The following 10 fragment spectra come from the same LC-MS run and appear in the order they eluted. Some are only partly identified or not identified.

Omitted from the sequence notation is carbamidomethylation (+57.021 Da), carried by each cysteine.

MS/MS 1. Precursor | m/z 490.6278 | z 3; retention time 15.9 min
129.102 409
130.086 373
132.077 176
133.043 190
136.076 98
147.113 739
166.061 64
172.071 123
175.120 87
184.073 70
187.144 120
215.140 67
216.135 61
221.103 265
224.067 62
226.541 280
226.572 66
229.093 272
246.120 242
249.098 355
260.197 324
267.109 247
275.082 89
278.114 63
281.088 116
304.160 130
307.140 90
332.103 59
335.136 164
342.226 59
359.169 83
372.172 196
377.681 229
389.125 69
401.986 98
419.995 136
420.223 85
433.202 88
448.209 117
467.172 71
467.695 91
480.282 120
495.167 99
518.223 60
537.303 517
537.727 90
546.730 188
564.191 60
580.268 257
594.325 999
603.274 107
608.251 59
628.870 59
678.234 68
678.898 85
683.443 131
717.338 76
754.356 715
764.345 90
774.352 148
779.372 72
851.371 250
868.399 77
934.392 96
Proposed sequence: ITSKNDKPVIQVK
ID confidence: 90%
Identified fragments: 147.113 = y1 +K, 683.443 = y6, 342.226 = y6++, 678.898 = y12++, 215.140 = b2 +IT, 129.102 = y1-H2O, 130.086 = y1-NH3, 187.144 = a2

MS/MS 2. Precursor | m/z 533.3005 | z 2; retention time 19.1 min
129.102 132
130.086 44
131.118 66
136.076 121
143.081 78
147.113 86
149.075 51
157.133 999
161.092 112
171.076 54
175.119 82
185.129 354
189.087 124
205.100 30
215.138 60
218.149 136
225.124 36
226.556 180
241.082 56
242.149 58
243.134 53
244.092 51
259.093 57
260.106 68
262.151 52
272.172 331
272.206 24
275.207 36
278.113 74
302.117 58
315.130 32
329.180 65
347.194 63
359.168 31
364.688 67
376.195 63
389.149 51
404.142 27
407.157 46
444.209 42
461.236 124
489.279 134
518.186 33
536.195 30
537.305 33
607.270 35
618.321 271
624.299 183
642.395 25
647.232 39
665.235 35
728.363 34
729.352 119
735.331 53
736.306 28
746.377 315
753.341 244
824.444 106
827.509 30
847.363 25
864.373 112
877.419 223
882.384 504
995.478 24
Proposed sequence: LQSTVFDKK
ID confidence: 90%
Identified fragments: 147.113 = y1 +K, 275.207 = y2 +K, 537.305 = y4 +FD, 824.444 = y7 +STV, 242.149 = b2 +LQ, 329.180 = b3 +S, 129.102 = y1-H2O, 130.086 = y1-NH3, 225.124 = b2-NH3
Likely co-fragmented peptide: ALEEYNEAK, 2+, precursor 533.76. Ions: 185.129 = b2, 218.149 = y2, 347.194 = y3, 461.236 = y4, 624.299 = y5, 753.341 = y6, 882.384 = y7

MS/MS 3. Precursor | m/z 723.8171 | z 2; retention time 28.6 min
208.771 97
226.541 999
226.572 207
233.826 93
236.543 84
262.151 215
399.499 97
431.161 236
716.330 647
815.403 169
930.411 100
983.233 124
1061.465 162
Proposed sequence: SNPSMDVPGANDSR
ID confidence: 90%
Identified fragments: 262.151 = y2 +SR, 716.330 = y7, 815.403 = y8 +V, 930.411 = y9 +D, 1061.465 = y10 +M, 431.161 = int. PSMD

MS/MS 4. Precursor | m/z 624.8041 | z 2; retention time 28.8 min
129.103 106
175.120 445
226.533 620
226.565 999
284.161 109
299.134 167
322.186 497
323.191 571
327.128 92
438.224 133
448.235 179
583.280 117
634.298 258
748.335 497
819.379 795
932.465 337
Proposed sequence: GASTLANADCIR
ID confidence: 99%
Identified fragments: 175.120 = y1 +R, 448.235 = y3 +CI, 634.298 = y5 +AD, 748.335 = y6 +N, 819.379 = y7 +A, 932.465 = y8 +L, 299.134 = b4-H2O

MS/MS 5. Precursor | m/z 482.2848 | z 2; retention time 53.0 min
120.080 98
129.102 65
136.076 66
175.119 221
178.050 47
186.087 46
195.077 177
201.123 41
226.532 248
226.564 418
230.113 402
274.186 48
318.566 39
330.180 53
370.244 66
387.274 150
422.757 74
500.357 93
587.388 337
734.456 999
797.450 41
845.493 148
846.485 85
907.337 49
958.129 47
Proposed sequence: TQFSIIVR
ID confidence: 99%
Identified fragments: 175.119 = y1 +R, 274.186 = y2 +V, 387.274 = y3 +I, 500.357 = y4 +I, 587.388 = y5 +S, 734.456 = y6 +F, 230.113 = b2 +TQ, 370.244 = y3-NH3, 845.493 = y7-NH3, 422.757 = y7-H2O++, 201.123 = int. SI, 120.080 = F immonium

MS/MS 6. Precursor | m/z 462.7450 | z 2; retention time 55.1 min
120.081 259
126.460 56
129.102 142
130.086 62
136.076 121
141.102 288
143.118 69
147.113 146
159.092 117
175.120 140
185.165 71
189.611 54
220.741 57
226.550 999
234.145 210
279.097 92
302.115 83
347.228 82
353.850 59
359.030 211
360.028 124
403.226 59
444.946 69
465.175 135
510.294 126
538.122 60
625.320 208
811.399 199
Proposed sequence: IWDYLSK
ID confidence: 99%
Identified fragments: 147.113 = y1 +K, 234.145 = y2 +S, 347.228 = y3 +L, 510.294 = y4 +Y, 625.320 = y5 +D, 811.399 = y6 +W, 129.102 = y1-H2O, 130.086 = y1-NH3, 465.175 = int. WDY, 136.076 = Y immonium, 159.092 = W immonium

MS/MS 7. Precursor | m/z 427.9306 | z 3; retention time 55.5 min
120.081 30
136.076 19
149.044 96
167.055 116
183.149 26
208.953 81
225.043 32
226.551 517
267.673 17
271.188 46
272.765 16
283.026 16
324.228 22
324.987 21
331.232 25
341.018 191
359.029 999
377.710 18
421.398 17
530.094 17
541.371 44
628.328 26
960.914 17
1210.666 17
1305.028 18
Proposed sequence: KAEELGLPILAK
ID confidence: 90%
Identified fragments: 331.232 = y3 +LAK, 541.371 = y5 +PI, 271.188 = y5++, 628.328 = b6

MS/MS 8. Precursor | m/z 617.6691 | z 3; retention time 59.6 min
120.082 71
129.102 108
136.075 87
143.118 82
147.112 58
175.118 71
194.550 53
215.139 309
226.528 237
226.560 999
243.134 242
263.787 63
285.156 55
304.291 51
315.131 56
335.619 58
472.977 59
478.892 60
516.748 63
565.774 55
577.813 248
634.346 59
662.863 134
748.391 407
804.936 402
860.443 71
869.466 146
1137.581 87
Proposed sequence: IELGNGIPEMRPIGQAR
ID confidence: 90%
Identified fragments: 175.118 = y1 +R, 577.813 = y10++, 634.346 = y11++ +I, 662.863 = y12++ +G, 748.391 = y14++ +GN, 804.936 = y15++ +L, 869.466 = y16++ +E, 243.134 = b2 +IE, 1137.581 = y10-NH3, 860.443 = y16-H2O++, 215.139 = a2, 285.156 = int. LGN

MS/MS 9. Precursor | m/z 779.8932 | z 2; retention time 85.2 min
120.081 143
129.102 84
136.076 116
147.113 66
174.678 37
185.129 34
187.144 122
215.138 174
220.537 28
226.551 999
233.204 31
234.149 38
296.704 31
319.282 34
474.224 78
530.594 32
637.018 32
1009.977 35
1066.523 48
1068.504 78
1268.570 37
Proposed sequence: TLLYGGIFGYPDDK
ID confidence: 90%
Identified fragments: 147.113 = y1 +K, 474.224 = y4 +PDD, 1068.504 = y10, 215.138 = b2 +TL, 129.102 = y1-H2O, 187.144 = a2, 120.081 = F immonium, 136.076 = Y immonium

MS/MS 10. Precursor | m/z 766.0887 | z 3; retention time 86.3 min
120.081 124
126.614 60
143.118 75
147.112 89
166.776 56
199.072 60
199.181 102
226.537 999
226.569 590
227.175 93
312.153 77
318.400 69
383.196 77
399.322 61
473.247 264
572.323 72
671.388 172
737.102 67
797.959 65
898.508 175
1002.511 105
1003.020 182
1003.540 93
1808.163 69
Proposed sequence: ILGDSSLVLTEQAAGGIVVPGSGR
ID confidence: 60%
Identified fragments: 473.247 = y5, 572.323 = y6 +V, 671.388 = y7 +V, 227.175 = b2 +IL, 898.508 = b9, 199.181 = a2

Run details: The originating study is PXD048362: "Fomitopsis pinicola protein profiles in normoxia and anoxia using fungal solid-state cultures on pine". Organism: Fomitopsis pinicola. Proteolysis: trypsin. Spectra from Orbitrap Exploris 480.